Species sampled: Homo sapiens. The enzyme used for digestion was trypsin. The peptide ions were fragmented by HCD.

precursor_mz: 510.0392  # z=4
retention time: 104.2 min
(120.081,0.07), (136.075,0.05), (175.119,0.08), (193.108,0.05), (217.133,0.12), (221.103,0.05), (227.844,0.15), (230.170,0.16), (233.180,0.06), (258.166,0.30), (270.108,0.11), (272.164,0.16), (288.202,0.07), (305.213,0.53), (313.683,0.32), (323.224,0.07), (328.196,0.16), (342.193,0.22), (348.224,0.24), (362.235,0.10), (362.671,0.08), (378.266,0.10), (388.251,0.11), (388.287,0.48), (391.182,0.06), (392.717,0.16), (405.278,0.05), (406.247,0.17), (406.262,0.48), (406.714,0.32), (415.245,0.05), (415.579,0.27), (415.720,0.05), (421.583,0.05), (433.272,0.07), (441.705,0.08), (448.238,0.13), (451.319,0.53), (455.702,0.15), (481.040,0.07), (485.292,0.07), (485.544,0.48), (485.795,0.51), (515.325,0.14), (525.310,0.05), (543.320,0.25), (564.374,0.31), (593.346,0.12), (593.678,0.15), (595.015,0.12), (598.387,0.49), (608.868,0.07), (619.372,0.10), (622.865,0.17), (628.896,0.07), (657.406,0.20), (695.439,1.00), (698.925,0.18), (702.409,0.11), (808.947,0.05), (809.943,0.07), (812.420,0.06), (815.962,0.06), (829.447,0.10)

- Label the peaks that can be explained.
  120.081 = F immonium | 272.164 = b2++ | 305.213 = cleaved tag | 313.683 = b3-H3PO4++ | 342.193 = b4-H3PO4++ | 348.224 = y3++ | 362.671 = b3++ | 378.266 = a1+ | 391.182 = b4++ | 406.262 = b1+ | 406.714 = b5-H3PO4++ | 448.238 = b6+++ | 451.319 = y1+ | 455.702 = b5++ | 485.544 = precursor-H3PO4++++ | 485.795 = precursor-H3PO4++++ isotope | 515.325 = a2+ | 525.310 = b2-H2O+ | 543.320 = b2+ | 564.374 = y4++ | 598.387 = y2+ | 619.372 = internal GEK[TMTpro] | 622.865 = b6-H3PO4++ | 628.896 = y5++ | 657.406 = y6++ | 695.439 = y3+ | 698.925 = y7-H3PO4++ | 812.420 = b5-H3PO4+

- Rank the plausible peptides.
  [TMTpro]-THT[Phospho]GEK[TMTpro]PFK[TMTpro] [0.99]

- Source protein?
  Zinc finger protein 544 (ZNF544, Q6NX49), residues 485 to 493 (other genes whose proteins hold it: 12).

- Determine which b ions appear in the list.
  b1, b2, b3, b4, b5 and b6.

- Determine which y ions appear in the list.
  y1, y2, y3, y4, y5 and y6.